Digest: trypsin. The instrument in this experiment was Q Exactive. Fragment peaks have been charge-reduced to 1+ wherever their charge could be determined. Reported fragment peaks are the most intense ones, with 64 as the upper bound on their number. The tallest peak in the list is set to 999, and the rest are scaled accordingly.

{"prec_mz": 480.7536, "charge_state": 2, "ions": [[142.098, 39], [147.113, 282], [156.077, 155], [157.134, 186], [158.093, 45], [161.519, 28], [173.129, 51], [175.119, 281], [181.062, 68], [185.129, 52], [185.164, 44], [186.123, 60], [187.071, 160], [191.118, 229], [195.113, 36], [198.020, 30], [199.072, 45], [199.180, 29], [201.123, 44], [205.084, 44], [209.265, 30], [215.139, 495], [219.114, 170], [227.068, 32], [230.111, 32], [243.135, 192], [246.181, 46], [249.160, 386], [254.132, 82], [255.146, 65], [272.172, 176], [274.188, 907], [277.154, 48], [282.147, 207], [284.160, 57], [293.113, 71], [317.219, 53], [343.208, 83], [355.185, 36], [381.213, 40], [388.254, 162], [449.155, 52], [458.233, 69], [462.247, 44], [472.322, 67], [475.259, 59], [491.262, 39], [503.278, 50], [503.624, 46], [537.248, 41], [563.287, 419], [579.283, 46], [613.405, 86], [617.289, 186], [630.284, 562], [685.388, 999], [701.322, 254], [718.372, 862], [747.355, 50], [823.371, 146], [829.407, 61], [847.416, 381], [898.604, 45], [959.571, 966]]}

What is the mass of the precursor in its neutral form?
By the relation M = (m/z − 1.00728) × 2, M is 959.493 Da.

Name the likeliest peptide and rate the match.
IESQDAGIK
Reliability: 0.99

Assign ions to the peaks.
{"y1": 147.11, "a2": 215.14, "b2": 243.14, "y3": 317.22, "y4": 388.25, "b4": 458.23, "y5": 503.28, "b7": 701.32, "y7": 718.37, "y8-H2O": 829.41, "y8": 847.42}

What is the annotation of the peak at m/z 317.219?
The ion y3 accounts for m/z 317.219: the last 3 residues (GIK), charge 1+.

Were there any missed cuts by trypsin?
No.

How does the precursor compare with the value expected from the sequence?
Calculated m/z 480.7535 implies an error of +0.3 ppm.